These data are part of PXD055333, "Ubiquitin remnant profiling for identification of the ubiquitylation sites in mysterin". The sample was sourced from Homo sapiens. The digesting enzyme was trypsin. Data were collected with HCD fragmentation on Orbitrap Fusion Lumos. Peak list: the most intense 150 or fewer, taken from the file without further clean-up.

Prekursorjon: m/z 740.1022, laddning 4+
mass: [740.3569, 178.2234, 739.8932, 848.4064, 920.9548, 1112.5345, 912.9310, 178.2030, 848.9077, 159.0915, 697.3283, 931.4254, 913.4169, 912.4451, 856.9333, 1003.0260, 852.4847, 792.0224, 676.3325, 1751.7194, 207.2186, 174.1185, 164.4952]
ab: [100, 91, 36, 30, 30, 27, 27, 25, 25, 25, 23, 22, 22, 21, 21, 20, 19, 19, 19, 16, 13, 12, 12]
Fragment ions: y(10) (1112.5345), y(14)++ (856.9333), y(15)++ (920.9548), y(16)+++ (676.3325), b(7) (697.3283), b(9) (931.4254), y(14)-NH3++ (848.4064), y(15)-NH3++ (912.4451), b(9)-H2O (913.4169), W immonium (159.0915), y(14)-NH3++ isotope (848.9077)
Possible identities:
#1 HQASSSVFSWQQEK[GG]TPSHLSSNSQR: about even
Neutral mass: 2956.380 Da